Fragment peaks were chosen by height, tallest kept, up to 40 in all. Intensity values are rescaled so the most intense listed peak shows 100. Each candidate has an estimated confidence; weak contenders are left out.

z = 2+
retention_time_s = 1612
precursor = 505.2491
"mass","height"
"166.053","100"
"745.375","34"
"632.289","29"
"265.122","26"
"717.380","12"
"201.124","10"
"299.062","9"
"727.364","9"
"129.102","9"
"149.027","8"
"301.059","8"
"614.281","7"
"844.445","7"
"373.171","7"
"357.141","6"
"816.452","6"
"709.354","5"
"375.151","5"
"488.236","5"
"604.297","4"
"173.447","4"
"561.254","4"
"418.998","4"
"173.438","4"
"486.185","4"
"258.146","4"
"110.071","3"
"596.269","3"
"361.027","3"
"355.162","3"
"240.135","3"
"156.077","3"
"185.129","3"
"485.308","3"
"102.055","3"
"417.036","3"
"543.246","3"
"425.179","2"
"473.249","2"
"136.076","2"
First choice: KEDSTALVM(+15.99), probability 99%
PTMs: oxidation on M9 | Elemental formula: C41H72N10O17S | Theoretical neutral mass: 1008.4798 Da | Precursor mass error: +3.8 ppm | Bond coverage: 6 of 8 | Source protein: Mucin-16 (MUC16, Q8WXI7) | Protein positions: 6079-6087 | Measured neutral mass: 1008.484 Da | Residues the ladder does not order: K1-E2, S4-T5
Peak identities: 166.053 is y1, 745.375 is b7, 632.289 is b6, 265.122 is y2, 717.380 is a7, 201.124 is y2-CH4SO, 727.364 is b7-H2O, 614.281 is b6-H2O, 844.445 is b8, 373.171 is b3, 816.452 is a8, 375.151 is int DSTA, 604.297 is a6, 561.254 is b5, 258.146 is b2, 355.162 is b3-H2O, 240.135 is b2-H2O, 185.129 is int AL, 102.055 is imm. E, 543.246 is b5-H2O, 473.249 is parent-CH4SO++

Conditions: The sample material stems from Homo sapiens. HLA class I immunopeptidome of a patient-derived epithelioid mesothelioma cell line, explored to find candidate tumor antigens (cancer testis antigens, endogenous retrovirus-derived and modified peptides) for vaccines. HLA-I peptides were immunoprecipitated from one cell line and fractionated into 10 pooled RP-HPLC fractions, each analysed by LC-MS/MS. The peptides under study were measured in the absence of a protease digestion step. Instrument used: Orbitrap Fusion.